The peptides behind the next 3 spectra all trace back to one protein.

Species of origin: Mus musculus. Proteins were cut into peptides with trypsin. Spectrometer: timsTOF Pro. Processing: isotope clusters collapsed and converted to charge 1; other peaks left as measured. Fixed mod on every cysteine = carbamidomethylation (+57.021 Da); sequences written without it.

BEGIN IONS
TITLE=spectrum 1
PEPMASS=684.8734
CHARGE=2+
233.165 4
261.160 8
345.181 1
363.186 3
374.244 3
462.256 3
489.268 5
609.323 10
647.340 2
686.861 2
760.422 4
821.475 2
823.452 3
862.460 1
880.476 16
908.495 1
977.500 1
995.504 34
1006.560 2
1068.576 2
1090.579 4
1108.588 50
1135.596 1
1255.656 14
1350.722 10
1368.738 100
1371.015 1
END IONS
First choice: LFIDGK(hib)FVESK
Match confidence: very likely, 90%
Peaks accounted for: 233.165 is a2; 261.160 is b2; 363.186 is y3; 374.244 is b3; 462.256 is y4; 489.268 is b4; 609.323 is y5; 760.422 is b6; 823.452 is y6; 862.460 is y7-H2O; 880.476 is y7; 977.500 is y8-H2O; 995.504 is y8; 1006.560 is b8; 1090.579 is y9-H2O; 1108.588 is y9; 1135.596 is b9; 1255.656 is y10; 1368.738 is parent

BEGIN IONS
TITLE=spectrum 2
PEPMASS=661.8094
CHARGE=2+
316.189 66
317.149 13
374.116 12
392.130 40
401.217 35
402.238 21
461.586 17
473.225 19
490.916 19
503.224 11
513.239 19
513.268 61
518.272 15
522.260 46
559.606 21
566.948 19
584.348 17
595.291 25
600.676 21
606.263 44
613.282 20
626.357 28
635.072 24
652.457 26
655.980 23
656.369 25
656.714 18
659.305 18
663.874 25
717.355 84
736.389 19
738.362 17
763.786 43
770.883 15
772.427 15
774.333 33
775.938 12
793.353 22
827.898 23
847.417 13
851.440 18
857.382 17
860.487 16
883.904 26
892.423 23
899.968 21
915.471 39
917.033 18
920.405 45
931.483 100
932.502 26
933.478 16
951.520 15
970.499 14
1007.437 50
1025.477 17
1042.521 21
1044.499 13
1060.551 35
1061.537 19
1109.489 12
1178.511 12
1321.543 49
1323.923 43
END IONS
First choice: TITSQWK(hib)EED
Match confidence: very likely, 90%
Peaks accounted for: 316.189 is b3; 317.149 is int(TSQ); 374.116 is y3-H2O; 392.130 is y3; 473.225 is int(K(hib)EE); 503.224 is int(TSQW); 513.268 is b5-H2O; 522.260 is b8-NH3(2+); 595.291 is b9(2+); 606.263 is y4; 659.305 is int(WK(hib)EE); 717.355 is b6; 774.333 is y5-H2O; 920.405 is y6; 931.483 is b7; 1007.437 is y7; 1042.521 is b8-H2O; 1060.551 is b8

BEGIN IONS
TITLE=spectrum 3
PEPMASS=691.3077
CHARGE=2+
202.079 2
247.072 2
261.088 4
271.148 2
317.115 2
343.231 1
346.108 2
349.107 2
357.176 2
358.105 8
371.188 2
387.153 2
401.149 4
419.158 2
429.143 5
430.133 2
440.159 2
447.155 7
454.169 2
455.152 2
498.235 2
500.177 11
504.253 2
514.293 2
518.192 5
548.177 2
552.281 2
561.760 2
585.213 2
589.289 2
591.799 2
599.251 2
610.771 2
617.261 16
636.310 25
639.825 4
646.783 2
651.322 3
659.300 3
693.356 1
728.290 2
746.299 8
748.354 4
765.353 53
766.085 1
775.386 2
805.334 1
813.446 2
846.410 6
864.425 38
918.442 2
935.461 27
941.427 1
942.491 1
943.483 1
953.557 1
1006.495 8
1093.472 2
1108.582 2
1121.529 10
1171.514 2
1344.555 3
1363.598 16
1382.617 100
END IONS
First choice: EMDAAVESCK(hib)R
Match confidence: very likely, 90%
Peaks accounted for: 261.088 is b2; 357.176 is int(DAAV); 358.105 is b3-H2O; 419.158 is a4; 429.143 is b4-H2O; 447.155 is b4; 500.177 is b5-H2O; 518.192 is b5; 599.251 is b6-H2O; 617.261 is b6; 636.310 is y4; 728.290 is b7-H2O; 746.299 is b7; 765.353 is y5; 846.410 is y6-H2O; 864.425 is y6; 918.442 is y7-NH3; 935.461 is y7; 1006.495 is y8; 1121.529 is y9

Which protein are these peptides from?
Methylmalonate-semialdehyde/malonate-semialdehyde dehydrogenase [acylating], mitochondrial (Aldh6a1, Q9EQ20).

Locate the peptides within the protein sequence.
LFIDGKFVESK (42-52), EMDAAVESCKR (78-88), TITSQWKEED (511-520).

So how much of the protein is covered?
6% (32 of 535 residues).